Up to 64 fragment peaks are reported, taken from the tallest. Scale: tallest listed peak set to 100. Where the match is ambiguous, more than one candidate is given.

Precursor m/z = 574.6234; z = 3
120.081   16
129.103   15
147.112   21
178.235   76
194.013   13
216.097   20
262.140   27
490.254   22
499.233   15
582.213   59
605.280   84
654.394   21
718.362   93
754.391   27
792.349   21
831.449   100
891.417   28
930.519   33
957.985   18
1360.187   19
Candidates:
- TNTENPLVLIDEVDK with a sodium ion in place of a proton (+21.982 Da); the site is not settled	good
Protein match: Lon protease homolog, mitochondrial (LOC113493795, A0A7E5VH18)
Position in protein: 584-598
Taxon: Trichoplusia ni
Neutral mass: 1720.848 Da
Peak identities: y1 (147.11), y2 (262.14), y4 (490.25), y5 (605.28), y6 (718.36), y7 (831.45), y8 (930.52), b2 (216.10), b5 (582.21), b7 (792.35), b8 (891.42), y1-H2O (129.10)

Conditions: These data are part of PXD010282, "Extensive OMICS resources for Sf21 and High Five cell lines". The study's record names Spodoptera frugiperda and Trichoplusia ni. Recorded for this sample: strain: High Five; material: cells; extract: tryptic peptides, high pH reversed-phase prefractionated; method: MaxQuant Andromeda peak list, HCD FTMS. Protease for the digest: trypsin. The peak lists were processed by MaxQuant, which moves fragments of known charge to their 1+ m/z.